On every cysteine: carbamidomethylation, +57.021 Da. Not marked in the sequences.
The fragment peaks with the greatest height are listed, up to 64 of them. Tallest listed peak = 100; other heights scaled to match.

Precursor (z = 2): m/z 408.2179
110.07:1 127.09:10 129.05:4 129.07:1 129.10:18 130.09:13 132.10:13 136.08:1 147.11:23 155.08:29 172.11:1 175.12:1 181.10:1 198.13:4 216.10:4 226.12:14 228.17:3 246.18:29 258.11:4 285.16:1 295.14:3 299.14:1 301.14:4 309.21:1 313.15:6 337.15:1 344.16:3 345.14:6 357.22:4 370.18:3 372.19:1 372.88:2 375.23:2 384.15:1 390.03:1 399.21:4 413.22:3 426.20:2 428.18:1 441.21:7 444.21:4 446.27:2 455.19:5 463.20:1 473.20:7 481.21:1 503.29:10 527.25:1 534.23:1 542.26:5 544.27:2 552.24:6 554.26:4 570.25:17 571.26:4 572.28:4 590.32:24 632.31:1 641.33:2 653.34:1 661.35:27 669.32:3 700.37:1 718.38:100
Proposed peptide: PGASGAEVK
Conf.: confident
Mods: none
Chemical formula: C34H58N10O13
Calculated mass: 814.4185 Da
Protein: 26S proteasome regulatory subunit 8 (PSMC5, P62195)
Residues: 352-360
Taxon: Homo sapiens
Observed mass: 814.421 Da
Ion assignments:
a2	127.09
GA internal	129.07
y1-H2O	129.10
y1-NH3	130.09
y1	147.11
b2	155.08
a3	198.13
GAS internal	216.10
b3	226.12
y2-H2O	228.17
y2	246.18
GAE internal	258.11
a4	285.16
b4-H2O	295.14
b4	313.15
SGAE internal	345.14
y3-H2O	357.22
b5	370.18
y3	375.23
parent-H2O^2+	399.21
a6	413.22
b6	441.21
y4	446.27
y5	503.29
b7-H2O	552.24
y6	590.32
a8	641.33
y7	661.35
b8	669.32
y8-H2O	700.37
y8	718.38

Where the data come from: Derived from Homo sapiens. The data were collected using HCD fragmentation.